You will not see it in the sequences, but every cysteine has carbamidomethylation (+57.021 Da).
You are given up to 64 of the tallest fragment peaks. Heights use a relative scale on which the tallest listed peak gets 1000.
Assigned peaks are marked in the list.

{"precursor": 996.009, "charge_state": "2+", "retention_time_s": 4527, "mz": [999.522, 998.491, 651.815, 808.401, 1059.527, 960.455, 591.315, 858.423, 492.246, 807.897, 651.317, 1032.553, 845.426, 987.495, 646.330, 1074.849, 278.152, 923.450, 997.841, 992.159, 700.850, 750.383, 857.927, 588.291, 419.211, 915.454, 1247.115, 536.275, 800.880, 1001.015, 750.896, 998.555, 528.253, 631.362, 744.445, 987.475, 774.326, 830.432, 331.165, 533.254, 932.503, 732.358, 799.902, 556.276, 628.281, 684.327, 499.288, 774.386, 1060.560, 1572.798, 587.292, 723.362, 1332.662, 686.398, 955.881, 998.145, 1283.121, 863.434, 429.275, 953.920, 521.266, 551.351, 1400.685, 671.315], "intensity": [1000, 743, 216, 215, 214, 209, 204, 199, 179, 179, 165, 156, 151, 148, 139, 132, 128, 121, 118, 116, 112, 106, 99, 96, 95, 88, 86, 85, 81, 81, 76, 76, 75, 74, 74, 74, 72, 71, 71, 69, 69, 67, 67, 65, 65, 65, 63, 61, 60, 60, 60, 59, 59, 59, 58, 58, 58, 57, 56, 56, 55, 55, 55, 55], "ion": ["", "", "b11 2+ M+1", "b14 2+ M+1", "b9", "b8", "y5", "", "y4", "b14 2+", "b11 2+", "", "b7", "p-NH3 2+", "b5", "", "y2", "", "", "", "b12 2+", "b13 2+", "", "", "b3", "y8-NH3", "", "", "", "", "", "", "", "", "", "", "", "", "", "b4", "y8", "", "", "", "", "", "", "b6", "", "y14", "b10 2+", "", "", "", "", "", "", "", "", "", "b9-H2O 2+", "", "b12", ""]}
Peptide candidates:
1. RFDNLQADVNQVVDVMK - very strong
Modifications: none | Calculated mass: 1989.9942 Da | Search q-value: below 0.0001 | Order not shown by the fragments: R1-D3, M16-K17

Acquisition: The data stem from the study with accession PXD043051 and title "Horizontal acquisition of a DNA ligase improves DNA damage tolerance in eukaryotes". The sample comes from Adineta vaga. Soluble protein extraction by Dounce lysis, dialysis, FASP tryptic digestion, nanoUHPLC (C18 25 cm) on timsTOF Pro (Bruker) nanoLC-MS/MS. Sample conditions: material: whole animal soluble protein extract. Proteins were proteolysed with trypsin. Instrument | timsTOF Pro.